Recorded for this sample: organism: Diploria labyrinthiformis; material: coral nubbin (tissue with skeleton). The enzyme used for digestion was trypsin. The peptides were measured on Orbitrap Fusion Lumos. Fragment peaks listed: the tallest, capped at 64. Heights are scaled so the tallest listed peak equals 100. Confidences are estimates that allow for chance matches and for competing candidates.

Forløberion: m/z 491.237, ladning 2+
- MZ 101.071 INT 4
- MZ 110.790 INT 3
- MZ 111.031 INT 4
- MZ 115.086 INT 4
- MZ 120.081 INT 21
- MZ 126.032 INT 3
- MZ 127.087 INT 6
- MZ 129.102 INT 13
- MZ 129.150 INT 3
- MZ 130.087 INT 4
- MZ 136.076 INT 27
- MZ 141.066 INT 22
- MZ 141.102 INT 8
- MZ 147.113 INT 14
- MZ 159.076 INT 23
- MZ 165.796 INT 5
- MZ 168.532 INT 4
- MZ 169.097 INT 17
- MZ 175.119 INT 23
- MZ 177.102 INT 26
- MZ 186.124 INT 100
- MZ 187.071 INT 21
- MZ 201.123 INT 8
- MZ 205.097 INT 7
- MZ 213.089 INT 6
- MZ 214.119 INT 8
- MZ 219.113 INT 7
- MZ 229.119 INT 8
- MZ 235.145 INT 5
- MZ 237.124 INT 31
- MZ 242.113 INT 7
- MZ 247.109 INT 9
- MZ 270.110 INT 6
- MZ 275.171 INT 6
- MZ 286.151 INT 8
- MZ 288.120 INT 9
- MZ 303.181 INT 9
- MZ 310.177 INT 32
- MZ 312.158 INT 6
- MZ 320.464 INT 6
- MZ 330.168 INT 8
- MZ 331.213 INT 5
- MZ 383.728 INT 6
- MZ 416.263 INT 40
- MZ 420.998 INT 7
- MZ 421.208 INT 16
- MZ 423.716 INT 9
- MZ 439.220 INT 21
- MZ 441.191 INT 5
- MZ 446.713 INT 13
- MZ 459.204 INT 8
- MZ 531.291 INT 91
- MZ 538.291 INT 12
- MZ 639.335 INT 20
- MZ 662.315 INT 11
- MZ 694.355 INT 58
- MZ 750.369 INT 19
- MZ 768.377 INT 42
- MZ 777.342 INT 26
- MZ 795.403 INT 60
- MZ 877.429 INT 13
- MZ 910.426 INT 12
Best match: ADTYDIQR
Confidence: possible, 50%
Other possibilities: ADTYDLQR (possible, 50%)
I/L variants: identical fragment masses.
Marked peaks under the best match: y1 (175.12); y2 (303.18); y3 (416.26); y4 (531.29); y5 (694.36); y6 (795.40); y7 (910.43); b2 (187.07); b3 (288.12); y2-NH3 (286.15); y7-H2O²⁺ (446.71); b3-H2O (270.11); a2 (159.08); immonium Q (101.07); immonium Y (136.08)